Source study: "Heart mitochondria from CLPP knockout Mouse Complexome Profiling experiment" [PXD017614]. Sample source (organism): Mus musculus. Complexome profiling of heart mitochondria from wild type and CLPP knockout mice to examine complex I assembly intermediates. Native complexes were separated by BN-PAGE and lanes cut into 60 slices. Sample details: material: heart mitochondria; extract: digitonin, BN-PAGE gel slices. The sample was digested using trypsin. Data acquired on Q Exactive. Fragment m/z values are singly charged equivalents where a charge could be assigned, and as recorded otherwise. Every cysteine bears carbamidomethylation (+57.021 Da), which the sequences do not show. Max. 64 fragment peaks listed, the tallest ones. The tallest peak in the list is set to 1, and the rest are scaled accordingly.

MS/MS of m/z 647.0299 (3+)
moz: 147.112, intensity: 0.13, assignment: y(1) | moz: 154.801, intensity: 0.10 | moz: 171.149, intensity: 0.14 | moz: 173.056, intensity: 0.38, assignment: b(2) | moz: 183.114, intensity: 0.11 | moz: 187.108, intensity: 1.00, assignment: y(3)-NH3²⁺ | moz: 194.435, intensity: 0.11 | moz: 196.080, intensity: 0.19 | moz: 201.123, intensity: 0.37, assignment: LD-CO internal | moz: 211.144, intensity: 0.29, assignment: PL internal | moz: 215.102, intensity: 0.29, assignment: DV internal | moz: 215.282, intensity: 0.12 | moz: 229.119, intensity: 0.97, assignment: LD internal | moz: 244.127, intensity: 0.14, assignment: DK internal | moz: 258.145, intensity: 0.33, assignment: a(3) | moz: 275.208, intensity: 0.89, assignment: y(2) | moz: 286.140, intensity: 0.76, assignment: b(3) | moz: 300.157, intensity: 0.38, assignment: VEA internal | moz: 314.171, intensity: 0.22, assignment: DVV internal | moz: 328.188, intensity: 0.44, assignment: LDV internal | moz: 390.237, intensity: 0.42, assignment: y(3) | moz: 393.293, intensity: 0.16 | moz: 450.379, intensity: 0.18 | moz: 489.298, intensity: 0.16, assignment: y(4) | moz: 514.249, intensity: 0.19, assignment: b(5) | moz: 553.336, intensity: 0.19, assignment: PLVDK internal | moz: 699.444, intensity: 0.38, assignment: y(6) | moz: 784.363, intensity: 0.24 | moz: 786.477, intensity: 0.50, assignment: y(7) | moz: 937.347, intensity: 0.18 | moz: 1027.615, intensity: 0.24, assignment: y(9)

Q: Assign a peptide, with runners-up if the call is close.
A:
1) DGLLDVVEALQSPLVDKK: almost certain

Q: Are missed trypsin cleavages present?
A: Yes, 1; the enzyme did not cut after K17.

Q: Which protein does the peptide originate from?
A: Acyl-coenzyme A thioesterase 2, mitochondrial (Acot2, Q9QYR9), residues 328 to 345.

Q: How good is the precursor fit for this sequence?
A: By calculation the m/z is 647.0297, which means an error of +0.3 ppm.